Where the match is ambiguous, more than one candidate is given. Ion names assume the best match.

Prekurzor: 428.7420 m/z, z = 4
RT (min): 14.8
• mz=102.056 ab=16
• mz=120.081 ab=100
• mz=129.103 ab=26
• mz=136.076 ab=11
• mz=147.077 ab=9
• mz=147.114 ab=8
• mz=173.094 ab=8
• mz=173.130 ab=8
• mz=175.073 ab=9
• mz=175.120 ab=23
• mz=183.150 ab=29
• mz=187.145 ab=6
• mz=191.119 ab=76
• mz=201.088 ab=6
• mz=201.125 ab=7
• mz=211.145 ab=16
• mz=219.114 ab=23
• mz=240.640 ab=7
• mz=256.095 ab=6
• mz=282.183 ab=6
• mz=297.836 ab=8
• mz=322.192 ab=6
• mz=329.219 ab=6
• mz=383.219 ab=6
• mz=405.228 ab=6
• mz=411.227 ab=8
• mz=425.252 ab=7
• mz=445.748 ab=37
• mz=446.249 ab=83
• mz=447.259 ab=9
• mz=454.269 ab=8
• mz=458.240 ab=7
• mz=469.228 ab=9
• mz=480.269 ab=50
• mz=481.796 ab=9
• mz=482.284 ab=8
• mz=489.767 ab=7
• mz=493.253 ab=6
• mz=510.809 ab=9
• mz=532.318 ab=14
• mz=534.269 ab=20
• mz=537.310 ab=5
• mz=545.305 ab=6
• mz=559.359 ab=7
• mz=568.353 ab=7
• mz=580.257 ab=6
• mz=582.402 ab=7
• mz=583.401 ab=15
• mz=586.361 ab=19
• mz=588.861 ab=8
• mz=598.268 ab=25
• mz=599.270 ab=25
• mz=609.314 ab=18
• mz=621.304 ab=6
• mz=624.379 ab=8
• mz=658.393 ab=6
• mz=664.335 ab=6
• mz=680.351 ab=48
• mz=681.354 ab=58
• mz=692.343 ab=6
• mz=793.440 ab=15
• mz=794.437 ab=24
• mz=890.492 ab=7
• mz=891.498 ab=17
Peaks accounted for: 102.056 (E immonium), 136.076 (Y immonium), 173.094 (b2), 175.120 (y1), 425.252 (y7^2), 481.796 (y8^2), 532.318 (y9^2), 588.861 (y10^2), 624.379 (y11^2)
Suggested sequence: ATEYALTLAGRPHRR, very likely, 90%
Mods: none
Elemental formula: C74H122N26O21
Theoretical neutral mass: 1710.9278 Da
Mass error: +6.5 ppm
Intensity explained: 10%
Residues the ladder does not order: A1-T2, E3-Y4, A9-R14
Another precursor seems to contribute: AFSSPLAEPHAR, 3+, precursor 428.22. Ions: 219.114 (b2), 383.219 (y3), 480.269 (y4), 609.314 (y5), 680.351 (y6), 793.440 (y7), 890.492 (y8)

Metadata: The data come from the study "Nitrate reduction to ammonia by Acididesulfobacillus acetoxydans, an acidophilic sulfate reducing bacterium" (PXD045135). The sample was sourced from Acididesulfobacillus acetoxydans. Conditions of this sample: strain: DSM 29876; material: cells; medium: anoxic basal medium with glycerol and yeast extract; time: mid-exponential phase; treatment: nitrate as electron acceptor (20 mM nitrate). Enzyme: trypsin. Spectra from Orbitrap Exploris 480, fragmentation method HCD.